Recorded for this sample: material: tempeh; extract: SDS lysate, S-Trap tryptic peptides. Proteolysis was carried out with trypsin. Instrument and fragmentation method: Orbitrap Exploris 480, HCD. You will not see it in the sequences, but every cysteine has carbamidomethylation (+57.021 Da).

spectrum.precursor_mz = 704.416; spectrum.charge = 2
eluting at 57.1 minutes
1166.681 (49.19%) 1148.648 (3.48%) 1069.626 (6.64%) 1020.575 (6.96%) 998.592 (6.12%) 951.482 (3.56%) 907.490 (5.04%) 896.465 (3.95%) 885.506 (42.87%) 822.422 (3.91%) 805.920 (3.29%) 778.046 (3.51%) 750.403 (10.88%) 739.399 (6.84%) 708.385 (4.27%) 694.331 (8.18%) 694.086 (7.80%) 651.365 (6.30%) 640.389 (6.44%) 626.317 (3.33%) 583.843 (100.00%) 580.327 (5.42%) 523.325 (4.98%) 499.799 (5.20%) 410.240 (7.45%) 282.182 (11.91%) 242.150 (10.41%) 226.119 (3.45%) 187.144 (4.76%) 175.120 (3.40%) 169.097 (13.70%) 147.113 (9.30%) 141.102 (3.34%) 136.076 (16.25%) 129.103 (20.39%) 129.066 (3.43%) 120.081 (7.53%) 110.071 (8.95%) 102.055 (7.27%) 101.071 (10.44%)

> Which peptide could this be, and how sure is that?
* GAIPALPKEEAALK	high

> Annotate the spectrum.
147.113 [y1]; 885.506 [y8]; 998.592 [y9]; 499.799 [y9++]; 1069.626 [y10]; 1166.681 [y11]; 583.843 [y11++]; 640.389 [y12++]; 129.066 [b2]; 242.150 [b3]; 410.240 [b5]; 523.325 [b6]; 129.103 [y1-H2O]; 101.071 [a2]; 141.102 [int PA-CO]; 169.097 [int PA]; 282.182 [int AIP]; 626.317 [int PKEEAA]; 102.055 [immonium E]
Further peaks fit a co-eluting peptide: RFYLAGNQEQEFLQYQPQKQQGGTQSQKGK, charge 5, m/z 703.76; its peaks: 580.327 [b4]; 651.365 [b5]; 708.385 [b6]; 822.422 [b7]